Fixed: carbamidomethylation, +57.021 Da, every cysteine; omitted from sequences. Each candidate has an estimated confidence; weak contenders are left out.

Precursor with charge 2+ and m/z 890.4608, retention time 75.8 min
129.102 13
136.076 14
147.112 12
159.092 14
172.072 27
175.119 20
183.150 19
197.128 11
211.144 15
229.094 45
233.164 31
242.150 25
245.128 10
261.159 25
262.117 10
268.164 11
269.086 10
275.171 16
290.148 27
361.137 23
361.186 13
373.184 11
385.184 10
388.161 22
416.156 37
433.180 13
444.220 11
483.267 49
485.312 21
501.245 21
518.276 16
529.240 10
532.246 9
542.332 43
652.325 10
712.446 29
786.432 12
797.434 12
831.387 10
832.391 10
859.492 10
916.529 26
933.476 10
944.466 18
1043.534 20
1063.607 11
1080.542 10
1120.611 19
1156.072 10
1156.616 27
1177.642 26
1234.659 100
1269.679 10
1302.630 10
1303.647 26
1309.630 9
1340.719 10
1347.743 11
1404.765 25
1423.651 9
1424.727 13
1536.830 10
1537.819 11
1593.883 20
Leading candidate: NGGFGIGGGFGFGLGPLGAK
Confidence: 99%
PTMs: none | Elemental formula: C83H122N22O22 | Calculated monoisotopic mass: 1778.9104 Da | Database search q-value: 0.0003 | Protein: Uncharacterized protein (PSYICH_LOCUS5997, A0A9P0CJY5) | Organism: Psylliodes chrysocephalus | Order not shown by the fragments: N1-G2, G13-L14, P16-L17, G18-A19
Fragment ions:
129.102 13 y1-H2O
136.076 14 ?
147.112 12 y1
159.092 14 ?
172.072 27 b2
175.119 20 ?
183.150 19 internal-PL-CO
197.128 11 ?
211.144 15 internal-PL
229.094 45 b3
233.164 31 ?
242.150 25 internal-LGA
245.128 10 ?
261.159 25 ?
262.117 10 internal-GGF
268.164 11 internal-LGP
269.086 10 ?
275.171 16 y3
290.148 27 ?
361.137 23 ?
361.186 13 ?
373.184 11 ?
385.184 10 ?
388.161 22 ?
416.156 37 b5-NH3
433.180 13 b5
444.220 11 ?
483.267 49 ?
485.312 21 y5
501.245 21 ?
518.276 16 ?
529.240 10 b6-NH3
532.246 9 ?
542.332 43 y6
652.325 10 ?
712.446 29 y8
786.432 12 ?
797.434 12 ?
831.387 10 ?
832.391 10 ?
859.492 10 y9
916.529 26 y10
933.476 10 ?
944.466 18 ?
1043.534 20 ?
1063.607 11 y11
1080.542 10 ?
1120.611 19 y12
1156.072 10 ?
1156.616 27 ?
1177.642 26 y13
1234.659 100 y14
1269.679 10 ?
1302.630 10 ?
1303.647 26 ?
1309.630 9 ?
1340.719 10 ?
1347.743 11 y15
1404.765 25 y16
1423.651 9 ?
1424.727 13 ?
1536.830 10 ?
1537.819 11 ?
1593.883 20 ?

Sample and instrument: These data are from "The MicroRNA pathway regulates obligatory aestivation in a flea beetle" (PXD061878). Taxon: Psylliodes chrysocephalus. Experimental condition: material: whole body, adult females (pool of 4). The proteins underwent trypsin digestion. Note that the data were acquired on Q Exactive with HCD fragmentation.